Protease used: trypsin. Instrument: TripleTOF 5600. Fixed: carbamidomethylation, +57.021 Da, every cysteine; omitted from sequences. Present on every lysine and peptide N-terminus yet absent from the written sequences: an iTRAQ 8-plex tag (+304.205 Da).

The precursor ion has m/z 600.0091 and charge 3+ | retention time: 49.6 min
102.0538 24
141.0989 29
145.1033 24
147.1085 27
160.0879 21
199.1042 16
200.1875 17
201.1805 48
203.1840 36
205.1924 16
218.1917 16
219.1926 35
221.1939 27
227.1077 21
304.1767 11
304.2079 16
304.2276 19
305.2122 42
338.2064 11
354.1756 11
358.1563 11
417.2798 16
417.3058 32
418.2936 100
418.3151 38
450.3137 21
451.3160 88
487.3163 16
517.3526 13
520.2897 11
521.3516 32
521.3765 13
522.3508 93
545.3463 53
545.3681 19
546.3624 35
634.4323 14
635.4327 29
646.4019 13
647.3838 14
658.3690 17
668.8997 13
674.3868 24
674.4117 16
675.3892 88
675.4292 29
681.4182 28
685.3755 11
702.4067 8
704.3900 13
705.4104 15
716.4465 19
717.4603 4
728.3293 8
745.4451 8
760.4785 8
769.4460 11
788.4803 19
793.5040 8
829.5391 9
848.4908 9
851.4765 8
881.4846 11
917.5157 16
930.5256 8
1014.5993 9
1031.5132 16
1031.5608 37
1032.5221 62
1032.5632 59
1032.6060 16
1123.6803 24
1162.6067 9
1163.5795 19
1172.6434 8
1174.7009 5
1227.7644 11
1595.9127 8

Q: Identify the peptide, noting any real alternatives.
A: IQELEDMLAK
Confidence: high, 99%
Runners-up: none in contention

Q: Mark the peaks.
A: 418.2936 b1 | 522.3508 y2 | 675.3892 b3 | 451.3160 y1 | 305.2122 cleaved tag | 635.4327 y3 | 102.0538 immonium E | 788.4803 b4 | 1163.5795 b7 | 658.3690 b3-NH3 | 917.5157 b5 | 358.1563 internal-LED | 881.4846 y5 | 760.4785 a4

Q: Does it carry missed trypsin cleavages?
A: No site was missed.

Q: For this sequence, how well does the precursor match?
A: m/z calculated: 600.0129. Resulting error: -6.3 ppm.

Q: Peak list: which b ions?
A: b1, b3, b4, b5 and b7.

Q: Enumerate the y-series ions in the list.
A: y1, y2, y3 and y5.